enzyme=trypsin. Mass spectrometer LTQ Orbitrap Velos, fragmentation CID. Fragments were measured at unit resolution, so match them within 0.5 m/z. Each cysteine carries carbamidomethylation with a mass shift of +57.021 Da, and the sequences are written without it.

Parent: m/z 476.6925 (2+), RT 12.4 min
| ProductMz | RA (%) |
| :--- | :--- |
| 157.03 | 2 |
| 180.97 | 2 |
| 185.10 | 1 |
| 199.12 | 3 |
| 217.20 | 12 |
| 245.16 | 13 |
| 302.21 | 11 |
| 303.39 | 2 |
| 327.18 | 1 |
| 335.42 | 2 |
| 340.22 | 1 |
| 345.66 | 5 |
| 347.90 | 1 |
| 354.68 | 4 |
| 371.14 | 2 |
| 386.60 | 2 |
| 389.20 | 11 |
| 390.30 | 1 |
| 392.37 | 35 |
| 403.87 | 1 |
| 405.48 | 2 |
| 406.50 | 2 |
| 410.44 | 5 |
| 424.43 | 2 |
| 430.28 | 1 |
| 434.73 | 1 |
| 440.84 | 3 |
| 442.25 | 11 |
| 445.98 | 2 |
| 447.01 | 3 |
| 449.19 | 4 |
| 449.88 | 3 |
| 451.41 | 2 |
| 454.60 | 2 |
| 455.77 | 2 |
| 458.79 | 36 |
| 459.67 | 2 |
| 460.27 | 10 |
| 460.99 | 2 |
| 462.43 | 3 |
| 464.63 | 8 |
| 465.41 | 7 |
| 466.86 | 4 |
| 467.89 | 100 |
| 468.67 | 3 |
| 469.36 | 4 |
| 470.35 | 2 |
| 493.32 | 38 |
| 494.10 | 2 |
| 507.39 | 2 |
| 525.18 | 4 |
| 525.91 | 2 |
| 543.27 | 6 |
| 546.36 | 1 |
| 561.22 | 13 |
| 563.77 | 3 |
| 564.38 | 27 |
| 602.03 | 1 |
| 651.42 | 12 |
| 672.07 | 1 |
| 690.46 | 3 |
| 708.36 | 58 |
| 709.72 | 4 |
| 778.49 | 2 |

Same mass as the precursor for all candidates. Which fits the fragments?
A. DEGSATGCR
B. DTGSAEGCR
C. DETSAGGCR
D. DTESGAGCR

The answer is A. Counting the matched b and y ions gives 13 for A, 6 for B, 9 for C and 6 for D.

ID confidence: very high, 99%
Identified fragments: 217.20 a2, 245.16 b2, 302.21 b3, 371.14 b4-H2O, 389.20 b4, 390.30 b4 isotope, 392.37 y3, 442.25 b5-H2O, 460.27 b5, 467.89 precursor-H2O^2, 493.32 y4, 543.27 b6-H2O, 561.22 b6, 564.38 y5, 651.42 y6, 690.46 y7-H2O, 708.36 y7